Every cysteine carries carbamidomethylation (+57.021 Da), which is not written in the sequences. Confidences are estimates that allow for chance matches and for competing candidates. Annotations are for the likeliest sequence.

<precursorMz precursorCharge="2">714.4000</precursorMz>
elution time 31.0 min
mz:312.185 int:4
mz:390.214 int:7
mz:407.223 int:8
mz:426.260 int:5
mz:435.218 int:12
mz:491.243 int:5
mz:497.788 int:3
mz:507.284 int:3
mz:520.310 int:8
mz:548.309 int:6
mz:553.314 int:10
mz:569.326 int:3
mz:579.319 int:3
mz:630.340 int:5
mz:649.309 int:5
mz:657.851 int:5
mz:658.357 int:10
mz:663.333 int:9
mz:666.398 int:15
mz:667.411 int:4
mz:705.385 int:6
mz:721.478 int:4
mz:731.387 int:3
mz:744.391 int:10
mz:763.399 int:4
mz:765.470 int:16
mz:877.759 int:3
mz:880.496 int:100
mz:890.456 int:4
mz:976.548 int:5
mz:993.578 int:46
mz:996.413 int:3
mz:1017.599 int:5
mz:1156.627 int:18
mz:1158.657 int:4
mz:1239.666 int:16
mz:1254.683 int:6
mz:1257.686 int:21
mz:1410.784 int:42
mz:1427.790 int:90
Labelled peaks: {"y4": 553.314, "y5": 666.398, "y6": 765.470, "y7": 880.496, "y8": 993.578, "y9": 1156.627, "y10": 1257.686, "y11 2+": 657.851, "b4": 435.218, "b5": 548.309, "b6": 663.333, "y8-NH3": 976.548, "y10-H2O": 1239.666, "b7-H2O": 744.391, "a4": 407.223, "a5": 520.310, "parent-H2O 2+": 705.385, "parent": 1427.790, "internal-YIDV": 491.243}
Best match: LGTYIDVLQIHR
Est. probability: 0.99
Modifications: none
Elemental formula: C65H106N18O18
Precursor error: -5.5 ppm
Matched intensity: 76%
Backbone bonds with an ion: 8 of 11
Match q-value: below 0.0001
Precursor neutral mass: 1426.785 Da
Stretches of unproven order: Q9-R12

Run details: The sample was obtained from Periconia digitata. The digesting enzyme was trypsin. Source instrument: timsTOF Pro.